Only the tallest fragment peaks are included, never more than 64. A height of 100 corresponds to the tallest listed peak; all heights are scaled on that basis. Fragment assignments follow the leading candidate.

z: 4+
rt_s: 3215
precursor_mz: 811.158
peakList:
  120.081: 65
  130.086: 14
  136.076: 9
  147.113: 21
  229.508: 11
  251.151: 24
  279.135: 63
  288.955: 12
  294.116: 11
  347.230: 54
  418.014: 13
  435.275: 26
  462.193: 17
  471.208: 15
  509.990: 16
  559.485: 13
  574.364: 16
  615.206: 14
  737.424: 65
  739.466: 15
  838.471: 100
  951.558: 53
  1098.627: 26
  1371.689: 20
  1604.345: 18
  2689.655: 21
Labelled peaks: y1+ = 147.11 | y3+ = 347.23 | y5+ = 574.36 | y6+ = 737.42 | y7+ = 838.47 | y8+ = 951.56 | y9+ = 1098.63 | y1-NH3+ = 130.09 | imm(F) = 120.08 | imm(Y) = 136.08
Leading candidate: SRQELEQHSVDTASTSDAVTFITYVQSLK via the M+1 peak
Confidence: 0.90
PTMs: none
Elemental formula: C139H222N38O51
Monoisotopic mass: 3239.5946 Da
Intensity explained: 58%
Protein match: Cytoplasmic dynein 1 heavy chain 1 (DYNC1H1, Q14204)
Position in protein: 1149-1177
Measured neutral mass: 3240.603 Da (M+1 peak)

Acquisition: Source species: Homo sapiens. Proteins were digested with trypsin. Fragmented by HCD.